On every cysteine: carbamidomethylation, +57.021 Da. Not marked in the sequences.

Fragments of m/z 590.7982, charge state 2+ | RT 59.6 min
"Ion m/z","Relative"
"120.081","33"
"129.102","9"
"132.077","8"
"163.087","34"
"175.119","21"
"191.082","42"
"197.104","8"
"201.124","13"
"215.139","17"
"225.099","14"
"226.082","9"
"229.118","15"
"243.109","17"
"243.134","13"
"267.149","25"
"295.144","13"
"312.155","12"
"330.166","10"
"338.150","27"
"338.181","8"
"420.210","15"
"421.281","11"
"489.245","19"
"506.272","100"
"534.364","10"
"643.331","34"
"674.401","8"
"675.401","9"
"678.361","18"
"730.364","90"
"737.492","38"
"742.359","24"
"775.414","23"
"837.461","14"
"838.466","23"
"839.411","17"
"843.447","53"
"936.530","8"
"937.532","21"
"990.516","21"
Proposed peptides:
* (+43.01)-FFLSHPAYR 99%
Calculated monoisotopic mass: 1179.5825 Da
Intensity explained: 57%
Cleavages seen: 7 of 8
Measured neutral mass: 1179.582 Da
Residues the ladder does not order: P6-A7
Explained peaks: 175.119 y1, 338.181 y2, 506.272 y4, 643.331 y5, 730.364 y6, 843.447 y7, 990.516 y8, 191.082 b1, 338.150 b2, 489.245 y4-17, 163.087 a1, 197.104 int(SH-28), 201.124 int(LS), 225.099 int(SH), 120.081 imm F

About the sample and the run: The analysed material came from Homo sapiens. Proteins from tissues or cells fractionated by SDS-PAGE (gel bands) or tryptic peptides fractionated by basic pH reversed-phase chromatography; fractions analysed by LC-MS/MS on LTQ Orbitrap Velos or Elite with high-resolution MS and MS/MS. Sample details: clinical group: histologically normal; time: adult; material: CD4+ T cells; extract: basic reversed-phase peptide fractionation; method: basic reversed-phase fractionation, LTQ Orbitrap Elite; fraction: 02. Protein cleavage by trypsin. The fragmentation method was HCD.